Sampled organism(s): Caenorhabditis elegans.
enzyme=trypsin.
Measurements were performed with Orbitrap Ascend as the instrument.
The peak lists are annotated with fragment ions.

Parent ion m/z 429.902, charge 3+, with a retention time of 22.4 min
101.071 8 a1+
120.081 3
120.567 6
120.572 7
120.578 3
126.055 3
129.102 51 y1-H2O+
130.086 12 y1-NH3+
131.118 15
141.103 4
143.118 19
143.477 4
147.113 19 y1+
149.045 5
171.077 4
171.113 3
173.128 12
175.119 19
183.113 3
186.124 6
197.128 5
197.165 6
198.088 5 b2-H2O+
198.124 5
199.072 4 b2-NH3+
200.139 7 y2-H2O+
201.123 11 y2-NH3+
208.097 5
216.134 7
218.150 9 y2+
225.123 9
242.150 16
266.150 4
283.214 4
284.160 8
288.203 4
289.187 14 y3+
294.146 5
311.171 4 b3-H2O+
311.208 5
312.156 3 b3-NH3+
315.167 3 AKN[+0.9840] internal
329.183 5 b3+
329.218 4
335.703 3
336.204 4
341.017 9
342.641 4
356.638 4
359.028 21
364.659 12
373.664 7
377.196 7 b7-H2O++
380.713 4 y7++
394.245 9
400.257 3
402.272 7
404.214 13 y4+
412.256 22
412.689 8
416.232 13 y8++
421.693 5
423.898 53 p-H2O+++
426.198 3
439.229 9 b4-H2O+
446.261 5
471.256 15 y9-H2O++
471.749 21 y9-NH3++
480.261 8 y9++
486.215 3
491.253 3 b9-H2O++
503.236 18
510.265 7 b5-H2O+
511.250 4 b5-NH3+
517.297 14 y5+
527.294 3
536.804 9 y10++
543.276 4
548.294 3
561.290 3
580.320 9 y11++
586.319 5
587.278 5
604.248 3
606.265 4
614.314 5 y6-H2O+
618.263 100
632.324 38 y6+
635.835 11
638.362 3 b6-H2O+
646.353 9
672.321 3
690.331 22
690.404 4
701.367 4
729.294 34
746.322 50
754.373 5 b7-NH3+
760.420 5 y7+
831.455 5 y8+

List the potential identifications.
QSIQAKN[+0.9840]LDAAK
Confidence: almost certain, 99%

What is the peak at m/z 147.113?
At m/z 147.113: y1+, corresponding to the last residue (K), charge 1+.

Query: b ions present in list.
b3.

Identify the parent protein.
Condensin complex subunit dpy-26 (dpy-26, G5EGE9), residues 996 to 1007.

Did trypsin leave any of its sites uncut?
1 (after K6).